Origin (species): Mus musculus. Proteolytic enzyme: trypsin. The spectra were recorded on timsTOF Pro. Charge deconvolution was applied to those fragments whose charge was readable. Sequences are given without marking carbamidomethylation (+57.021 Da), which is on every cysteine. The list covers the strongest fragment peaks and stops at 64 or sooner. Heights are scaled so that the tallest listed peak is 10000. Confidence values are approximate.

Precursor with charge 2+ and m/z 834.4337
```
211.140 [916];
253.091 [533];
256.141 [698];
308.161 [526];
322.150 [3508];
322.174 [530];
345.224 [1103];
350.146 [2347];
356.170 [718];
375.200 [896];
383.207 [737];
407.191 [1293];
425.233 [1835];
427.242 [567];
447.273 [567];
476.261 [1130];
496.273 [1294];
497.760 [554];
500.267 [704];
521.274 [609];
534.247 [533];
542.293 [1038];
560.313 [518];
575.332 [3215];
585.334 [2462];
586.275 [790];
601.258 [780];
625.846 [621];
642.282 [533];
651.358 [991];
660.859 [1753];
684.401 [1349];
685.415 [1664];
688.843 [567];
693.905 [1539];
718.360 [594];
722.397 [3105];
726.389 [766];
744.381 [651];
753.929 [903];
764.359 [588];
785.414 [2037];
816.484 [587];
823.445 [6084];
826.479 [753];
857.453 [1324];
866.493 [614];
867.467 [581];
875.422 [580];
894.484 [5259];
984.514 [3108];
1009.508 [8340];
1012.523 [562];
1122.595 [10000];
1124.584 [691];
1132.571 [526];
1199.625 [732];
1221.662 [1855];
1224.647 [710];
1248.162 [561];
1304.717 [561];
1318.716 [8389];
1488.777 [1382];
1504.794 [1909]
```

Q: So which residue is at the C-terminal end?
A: R, arginine.

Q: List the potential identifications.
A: {"YWPVLDATFVMVAR": "secure"}

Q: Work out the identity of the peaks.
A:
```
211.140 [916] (none);
253.091 [533] (none);
256.141 [698] (none);
308.161 [526] (none);
322.150 [3508] (a2);
322.174 [530] (none);
345.224 [1103] (y3);
350.146 [2347] (b2);
356.170 [718] (none);
375.200 [896] (none);
383.207 [737] (internal WPV);
407.191 [1293] (none);
425.233 [1835] (none);
427.242 [567] (none);
447.273 [567] (none);
476.261 [1130] (y4);
496.273 [1294] (internal PVLDA);
497.760 [554] (none);
500.267 [704] (none);
521.274 [609] (none);
534.247 [533] (none);
542.293 [1038] (none);
560.313 [518] (none);
575.332 [3215] (y5);
585.334 [2462] (none);
586.275 [790] (none);
601.258 [780] (none);
625.846 [621] (none);
642.282 [533] (none);
651.358 [991] (none);
660.859 [1753] (none);
684.401 [1349] (none);
685.415 [1664] (none);
688.843 [567] (none);
693.905 [1539] (none);
718.360 [594] (none);
722.397 [3105] (y6);
726.389 [766] (none);
744.381 [651] (y13-NH3 2+);
753.929 [903] (none);
764.359 [588] (none);
785.414 [2037] (none);
816.484 [587] (none);
823.445 [6084] (y7);
826.479 [753] (none);
857.453 [1324] (none);
866.493 [614] (none);
867.467 [581] (none);
875.422 [580] (none);
894.484 [5259] (y8);
984.514 [3108] (none);
1009.508 [8340] (y9);
1012.523 [562] (none);
1122.595 [10000] (y10);
1124.584 [691] (none);
1132.571 [526] (none);
1199.625 [732] (none);
1221.662 [1855] (y11);
1224.647 [710] (none);
1248.162 [561] (none);
1304.717 [561] (none);
1318.716 [8389] (y12);
1488.777 [1382] (none);
1504.794 [1909] (y13)
```